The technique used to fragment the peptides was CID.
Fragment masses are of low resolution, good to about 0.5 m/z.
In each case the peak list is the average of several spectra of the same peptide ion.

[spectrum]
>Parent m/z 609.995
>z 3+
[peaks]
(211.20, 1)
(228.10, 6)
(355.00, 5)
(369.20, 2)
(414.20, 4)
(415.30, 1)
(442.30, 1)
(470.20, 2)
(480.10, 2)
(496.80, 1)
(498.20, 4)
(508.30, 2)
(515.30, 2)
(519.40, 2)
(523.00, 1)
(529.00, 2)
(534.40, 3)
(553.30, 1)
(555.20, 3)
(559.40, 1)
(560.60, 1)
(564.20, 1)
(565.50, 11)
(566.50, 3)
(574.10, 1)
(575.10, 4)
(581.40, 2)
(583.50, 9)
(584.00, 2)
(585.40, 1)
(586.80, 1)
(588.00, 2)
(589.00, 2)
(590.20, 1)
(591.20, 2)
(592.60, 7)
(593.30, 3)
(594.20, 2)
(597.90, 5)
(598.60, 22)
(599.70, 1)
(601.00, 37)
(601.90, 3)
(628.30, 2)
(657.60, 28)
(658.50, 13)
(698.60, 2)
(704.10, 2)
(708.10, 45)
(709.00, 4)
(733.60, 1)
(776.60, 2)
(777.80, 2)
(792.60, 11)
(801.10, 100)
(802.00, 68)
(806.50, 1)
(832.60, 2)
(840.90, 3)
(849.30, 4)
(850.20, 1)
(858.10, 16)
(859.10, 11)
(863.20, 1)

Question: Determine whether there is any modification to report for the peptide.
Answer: No, nothing to report.

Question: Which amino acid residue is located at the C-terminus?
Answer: Lysine (K)

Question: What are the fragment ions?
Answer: 508.30: y9²⁺, 565.50: y10²⁺, 601.00: y11²⁺, 657.60: y12²⁺, 708.10: y13²⁺, 801.10: y14²⁺, 858.10: y15²⁺, 228.10: b2, 414.20: b3, 628.30: b5, 498.20: b4-NH3, 598.60: b11-H2O²⁺, 415.30: b3 M+1

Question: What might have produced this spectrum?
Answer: INWTLANGEQSLRPTK
Confidence: 0.99

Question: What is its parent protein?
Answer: Putative aldehyde dehydrogenase-like protein C21C3 (SPBC21C3.15c, Q9P7K9), residues 94 to 109.

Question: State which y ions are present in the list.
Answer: y9, y10, y11, y12, y13, y14 and y15.

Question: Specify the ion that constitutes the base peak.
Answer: m/z 801.10 is y14²⁺: the last 14 residues (WTLANGEQSLRPTK), charge 2+.